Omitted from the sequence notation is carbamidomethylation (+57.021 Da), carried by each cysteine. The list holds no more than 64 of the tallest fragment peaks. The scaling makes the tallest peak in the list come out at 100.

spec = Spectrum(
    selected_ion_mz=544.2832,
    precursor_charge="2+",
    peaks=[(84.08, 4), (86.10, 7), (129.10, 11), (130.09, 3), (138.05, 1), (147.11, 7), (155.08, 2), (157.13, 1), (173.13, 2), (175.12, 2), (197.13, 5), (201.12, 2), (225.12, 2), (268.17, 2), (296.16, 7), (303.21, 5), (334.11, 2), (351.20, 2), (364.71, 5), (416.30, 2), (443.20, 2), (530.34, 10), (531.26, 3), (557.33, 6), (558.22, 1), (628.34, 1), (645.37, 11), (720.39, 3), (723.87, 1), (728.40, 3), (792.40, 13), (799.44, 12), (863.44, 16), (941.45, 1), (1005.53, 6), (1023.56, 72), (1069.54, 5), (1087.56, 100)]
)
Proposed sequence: [Gln->pyro-Glu]-QLAM[Oxidation]DNIRK
How sure: almost certain
Chemical formula: C45H78N14O15S
Calculated mass: 1086.5492 Da
Error: +2.5 ppm
Share of listed intensity explained: 67%
Bonds covered: 7 of 8
Neutral mass: 1086.552 Da
Fragment matches: [(147.11, "y(1)"), (303.21, "y(2)"), (416.30, "y(3)"), (530.34, "y(4)"), (645.37, "y(5)"), (792.40, "y(6)"), (863.44, "y(7)"), (225.12, "b(2)"), (296.16, "b(3)"), (443.20, "b(4)"), (558.22, "b(5)"), (941.45, "b(8)"), (129.10, "y(1)-18"), (130.09, "y(1)-17"), (628.34, "y(5)-17"), (728.40, "y(6)-64"), (799.44, "y(7)-64"), (197.13, "a(2)"), (268.17, "a(3)"), (1087.56, "p"), (334.11, "internal-AM[Oxidation]D"), (84.08, "imm K-17"), (86.10, "imm L/I")]

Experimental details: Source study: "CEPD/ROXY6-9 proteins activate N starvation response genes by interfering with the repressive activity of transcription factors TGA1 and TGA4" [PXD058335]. Biological source: Arabidopsis thaliana. The sample: strain: Col-0; material: root; treatment: biotin 150 µM, 1 h; extract: streptavidin pull-down of biotinylated proteins. Digest: trypsin. Mass spectrometer used: Q Exactive HF. Processing: isotope clusters collapsed and converted to charge 1; other peaks left as measured.